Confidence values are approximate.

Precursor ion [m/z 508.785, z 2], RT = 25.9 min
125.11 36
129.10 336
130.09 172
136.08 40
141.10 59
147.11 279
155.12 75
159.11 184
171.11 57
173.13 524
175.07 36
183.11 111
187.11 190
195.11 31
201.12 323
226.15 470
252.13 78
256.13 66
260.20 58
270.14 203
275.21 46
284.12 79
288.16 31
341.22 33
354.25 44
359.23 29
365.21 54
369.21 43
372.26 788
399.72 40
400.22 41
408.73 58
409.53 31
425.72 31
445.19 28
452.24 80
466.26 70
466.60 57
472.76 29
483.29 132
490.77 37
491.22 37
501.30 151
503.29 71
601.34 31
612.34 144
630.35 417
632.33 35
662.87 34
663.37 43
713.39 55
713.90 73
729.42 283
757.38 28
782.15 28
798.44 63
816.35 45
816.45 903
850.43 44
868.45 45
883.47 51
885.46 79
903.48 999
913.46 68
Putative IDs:
1) LSSVEEPKK, probability 0.99
Molecular formula: C44H77N11O16 | Backbone bonds with an ion: 8 of 8 | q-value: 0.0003
Interpreted peaks: y8 at 903.48, y7 at 816.45, y3 at 372.26, a2 at 173.13, int PK at 226.15, y5 at 630.35, y1-H2O at 129.10, b2 at 201.12, y6 at 729.42, y1 at 147.11, b3-H2O at 270.14, int SV at 187.11, int SV-CO at 159.11, y1-NH3 at 130.09, y4 at 501.30, y5-H2O at 612.34, y4-H2O at 483.29, b2-H2O at 183.11, y8++ at 452.24, y8-H2O at 885.46, y7-H2O at 798.44, y7++ at 408.73, y6++ at 365.21, y2 at 275.21, y3-H2O at 354.25, b4-H2O at 369.21, y7-H2O++ isotope at 400.22, y7-H2O++ at 399.72, int SS at 175.07, b3 at 288.16, int SVEE at 445.19

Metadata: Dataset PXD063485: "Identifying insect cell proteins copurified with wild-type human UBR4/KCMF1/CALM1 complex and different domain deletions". Sample source (organism): Trichoplusia ni. The digesting enzyme was trypsin. The fragmentation method was HCD, and the measurements were made on Orbitrap Exploris 480.